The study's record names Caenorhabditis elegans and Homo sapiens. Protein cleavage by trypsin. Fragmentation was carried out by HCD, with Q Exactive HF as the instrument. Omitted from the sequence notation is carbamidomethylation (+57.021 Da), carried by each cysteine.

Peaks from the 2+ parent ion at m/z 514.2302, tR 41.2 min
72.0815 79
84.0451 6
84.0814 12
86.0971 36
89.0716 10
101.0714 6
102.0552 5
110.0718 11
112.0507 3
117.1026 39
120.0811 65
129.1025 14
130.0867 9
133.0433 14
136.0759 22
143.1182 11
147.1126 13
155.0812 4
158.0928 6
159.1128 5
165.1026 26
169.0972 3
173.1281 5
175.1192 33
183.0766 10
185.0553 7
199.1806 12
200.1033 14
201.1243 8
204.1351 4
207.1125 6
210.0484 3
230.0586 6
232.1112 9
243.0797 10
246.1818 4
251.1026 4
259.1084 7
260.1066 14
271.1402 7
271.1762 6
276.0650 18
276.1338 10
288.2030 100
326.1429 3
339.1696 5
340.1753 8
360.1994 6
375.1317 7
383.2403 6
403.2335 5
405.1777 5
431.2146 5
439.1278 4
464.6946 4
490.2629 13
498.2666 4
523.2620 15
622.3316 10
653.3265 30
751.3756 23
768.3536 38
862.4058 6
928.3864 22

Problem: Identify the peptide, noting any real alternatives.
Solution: {"VCDYSDIR": 0.99}

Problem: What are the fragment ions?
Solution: 288.20 [y2]; 72.08 [Imm-V]; 768.35 [y6]; 86.10 [Imm-L/I]; 175.12 [y1]; 653.33 [y5]; 928.39 [y7]; 136.08 [Imm-Y]; 276.07 [internal CD]; 133.04 [Imm-C(cam)]; 260.11 [b2]; 490.26 [y4]; 232.11 [a2]; 375.13 [b3]; 271.18 [y2-NH3]; 158.09 [y1-NH3]; 403.23 [y3]; 439.13 [internal CDY]; 464.69 [y7++]; 251.10 [internal YS]